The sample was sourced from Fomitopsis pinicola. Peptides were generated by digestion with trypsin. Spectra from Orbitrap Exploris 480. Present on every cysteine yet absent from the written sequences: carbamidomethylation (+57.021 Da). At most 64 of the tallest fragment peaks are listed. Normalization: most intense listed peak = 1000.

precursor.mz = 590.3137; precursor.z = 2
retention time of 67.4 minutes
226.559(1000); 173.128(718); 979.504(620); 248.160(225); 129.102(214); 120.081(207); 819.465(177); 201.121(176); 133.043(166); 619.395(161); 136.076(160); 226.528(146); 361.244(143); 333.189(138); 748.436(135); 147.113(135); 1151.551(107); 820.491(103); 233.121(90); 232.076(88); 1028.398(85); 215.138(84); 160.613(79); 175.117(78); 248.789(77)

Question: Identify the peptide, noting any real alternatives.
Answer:
1. TVCAEFALLR [0.99]

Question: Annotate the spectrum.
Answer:
| m/z | ion |
|---|---|
| 175.117 | y1 +R |
| 619.395 | y5 |
| 748.436 | y6 +E |
| 819.465 | y7 +A |
| 979.504 | y8 +C |
| 201.121 | b2 +TV |
| 173.128 | a2 |
| 232.076 | CA internal |
| 120.081 | Imm-F |
| 133.043 | Imm-C(cam) |

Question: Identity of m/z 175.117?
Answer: The peak at m/z 175.117 is assigned to y1, which represents the last residue (R), charge 1+.

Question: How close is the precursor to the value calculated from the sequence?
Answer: The m/z should be 590.3132 in theory, so the error is +0.9 ppm.